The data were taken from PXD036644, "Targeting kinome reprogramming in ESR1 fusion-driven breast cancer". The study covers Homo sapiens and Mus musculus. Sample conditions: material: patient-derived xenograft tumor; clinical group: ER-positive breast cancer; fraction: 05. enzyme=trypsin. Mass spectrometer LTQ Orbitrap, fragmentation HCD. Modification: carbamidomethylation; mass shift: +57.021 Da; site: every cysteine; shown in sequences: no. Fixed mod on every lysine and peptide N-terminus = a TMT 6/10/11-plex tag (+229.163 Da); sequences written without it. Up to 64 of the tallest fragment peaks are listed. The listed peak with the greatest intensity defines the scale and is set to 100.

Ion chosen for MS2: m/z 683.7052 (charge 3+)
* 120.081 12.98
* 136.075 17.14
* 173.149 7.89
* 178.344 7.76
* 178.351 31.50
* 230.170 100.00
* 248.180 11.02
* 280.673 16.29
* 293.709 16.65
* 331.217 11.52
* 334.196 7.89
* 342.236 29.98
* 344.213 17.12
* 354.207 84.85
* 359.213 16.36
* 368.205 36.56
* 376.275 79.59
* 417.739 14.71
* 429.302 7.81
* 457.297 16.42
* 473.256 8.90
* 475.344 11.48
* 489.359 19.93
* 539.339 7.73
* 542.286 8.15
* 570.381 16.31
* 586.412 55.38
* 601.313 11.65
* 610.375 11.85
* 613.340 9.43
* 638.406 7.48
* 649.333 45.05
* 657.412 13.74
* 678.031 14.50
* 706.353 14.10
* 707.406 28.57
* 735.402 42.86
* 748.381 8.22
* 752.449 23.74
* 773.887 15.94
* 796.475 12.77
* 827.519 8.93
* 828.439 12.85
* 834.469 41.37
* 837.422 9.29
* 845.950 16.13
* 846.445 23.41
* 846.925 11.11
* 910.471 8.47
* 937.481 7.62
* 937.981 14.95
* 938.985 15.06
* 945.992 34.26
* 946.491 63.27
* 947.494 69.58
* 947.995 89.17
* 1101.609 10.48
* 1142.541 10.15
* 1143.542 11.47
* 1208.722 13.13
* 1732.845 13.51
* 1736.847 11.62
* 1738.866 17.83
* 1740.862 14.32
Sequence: ENGAFTVLVDNYVK + a sodium ion in place of a proton (+21.982 Da) (site open) - 90%
Taxon: Homo sapiens; Neutral mass: 2048.094 Da
Fragment ions: imm F 120.08 | imm Y 136.08 | tag ion 230.17 | a1 331.22 | b1 359.21 | y1 376.28 | b2 473.26 | y2 475.34 | b4 601.31 | y3 638.41 | p-NH3+++ 678.03 | b5 748.38 | y4 752.45 | y13++ 845.95 | y13++ iso1 846.45 | y7 1101.61